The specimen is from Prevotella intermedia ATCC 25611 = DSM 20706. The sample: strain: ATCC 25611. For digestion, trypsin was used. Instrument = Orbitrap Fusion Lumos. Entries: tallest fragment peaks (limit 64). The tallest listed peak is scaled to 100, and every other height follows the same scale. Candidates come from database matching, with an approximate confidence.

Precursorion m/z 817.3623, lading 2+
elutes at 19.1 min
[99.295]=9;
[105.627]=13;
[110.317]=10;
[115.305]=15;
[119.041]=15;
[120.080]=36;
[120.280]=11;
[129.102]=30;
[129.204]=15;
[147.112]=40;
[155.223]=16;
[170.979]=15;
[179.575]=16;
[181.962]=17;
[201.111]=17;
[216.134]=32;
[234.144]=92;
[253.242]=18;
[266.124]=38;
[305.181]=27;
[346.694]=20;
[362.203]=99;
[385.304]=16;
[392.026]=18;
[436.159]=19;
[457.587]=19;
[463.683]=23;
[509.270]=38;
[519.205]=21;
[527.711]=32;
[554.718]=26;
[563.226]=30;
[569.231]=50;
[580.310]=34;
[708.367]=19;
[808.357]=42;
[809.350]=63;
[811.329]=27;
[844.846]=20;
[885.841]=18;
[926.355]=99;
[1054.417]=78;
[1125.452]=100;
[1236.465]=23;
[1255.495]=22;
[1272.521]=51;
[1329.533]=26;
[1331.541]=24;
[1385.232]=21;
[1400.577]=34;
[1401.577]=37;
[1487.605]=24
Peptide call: AH[+57.0215]STDNQDQAFGASK
Conf.: moderate
Neutral mass: 1632.710 Da
Peak annotations:
[99.295]=9 <unassigned>;
[105.627]=13 <unassigned>;
[110.317]=10 <unassigned>;
[115.305]=15 <unassigned>;
[119.041]=15 <unassigned>;
[120.080]=36 <imm F>;
[120.280]=11 <unassigned>;
[129.102]=30 <y1-H2O>;
[129.204]=15 <unassigned>;
[147.112]=40 <y1>;
[155.223]=16 <unassigned>;
[170.979]=15 <unassigned>;
[179.575]=16 <unassigned>;
[181.962]=17 <unassigned>;
[201.111]=17 <unassigned>;
[216.134]=32 <y2-H2O>;
[234.144]=92 <y2>;
[253.242]=18 <unassigned>;
[266.124]=38 <b2>;
[305.181]=27 <y3>;
[346.694]=20 <unassigned>;
[362.203]=99 <y4>;
[385.304]=16 <unassigned>;
[392.026]=18 <unassigned>;
[436.159]=19 <unassigned>;
[457.587]=19 <unassigned>;
[463.683]=23 <b8^2>;
[509.270]=38 <y5>;
[519.205]=21 <unassigned>;
[527.711]=32 <b9^2>;
[554.718]=26 <b10-NH3^2>;
[563.226]=30 <b10^2>;
[569.231]=50 <b5>;
[580.310]=34 <y6>;
[708.367]=19 <y7>;
[808.357]=42 <parent-H2O^2>;
[809.350]=63 <unassigned>;
[811.329]=27 <b7>;
[844.846]=20 <unassigned>;
[885.841]=18 <unassigned>;
[926.355]=99 <b8>;
[1054.417]=78 <b9>;
[1125.452]=100 <b10>;
[1236.465]=23 <unassigned>;
[1255.495]=22 <b11-NH3>;
[1272.521]=51 <b11>;
[1329.533]=26 <b12>;
[1331.541]=24 <unassigned>;
[1385.232]=21 <unassigned>;
[1400.577]=34 <b13>;
[1401.577]=37 <b13 iso1>;
[1487.605]=24 <b14>